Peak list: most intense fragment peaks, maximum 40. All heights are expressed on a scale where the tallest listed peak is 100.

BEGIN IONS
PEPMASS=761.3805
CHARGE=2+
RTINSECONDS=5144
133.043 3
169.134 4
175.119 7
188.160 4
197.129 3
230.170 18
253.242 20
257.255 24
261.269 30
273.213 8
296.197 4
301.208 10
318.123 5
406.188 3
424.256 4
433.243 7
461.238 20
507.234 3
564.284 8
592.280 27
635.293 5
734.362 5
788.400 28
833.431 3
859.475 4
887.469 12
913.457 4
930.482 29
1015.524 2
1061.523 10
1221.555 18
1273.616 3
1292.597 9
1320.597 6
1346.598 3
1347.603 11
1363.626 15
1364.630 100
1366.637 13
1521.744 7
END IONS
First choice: [+229.1629]-AC[+57.0215]MPVVQTAC[+57.0215]R
Posterior probability: 99%
Elemental formula: C59[13C]4H109N18[15N]O18S3
Calculated mass: 1520.7465 Da
Bond coverage: 9 of 10
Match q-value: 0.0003
Protein match: Golgi apparatus protein 1 (MGAL_10B091160, A0A8B6HJY5)
Position in protein: 508-518
Explained peaks: 930.482 y8; 788.400 b5; 592.280 b3; 461.238 b2; 1221.555 y10; 230.170 cleaved tag; 887.469 b6; 1061.523 y9; 301.208 b1; 564.284 a3; 273.213 a1; 433.243 a2; 175.119 y1; 1521.744 p; 318.123 y2-NH3; 734.362 y6; 635.293 y5; 913.457 y8-NH3; 296.197 internal-PVV; 859.475 a6; 169.134 internal-PV-CO; 424.256 internal-PVVQ; 197.129 internal-PV; 507.234 y4; 833.431 y7; 133.043 Imm-C(cam); 406.188 y3; 1015.524 b7

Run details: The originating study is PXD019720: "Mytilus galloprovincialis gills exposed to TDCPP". Sample species: Mytilus galloprovincialis. Experimental condition: run type: fraction series; material: gills; mixed conditions: control, solvent control (acetone) and TDCPP 10 µg/L at 7 and 28 days; extract: high pH reversed-phase peptide fraction; fraction: fraction 6. Proteolysis was carried out with trypsin. Spectra from LTQ Orbitrap Elite.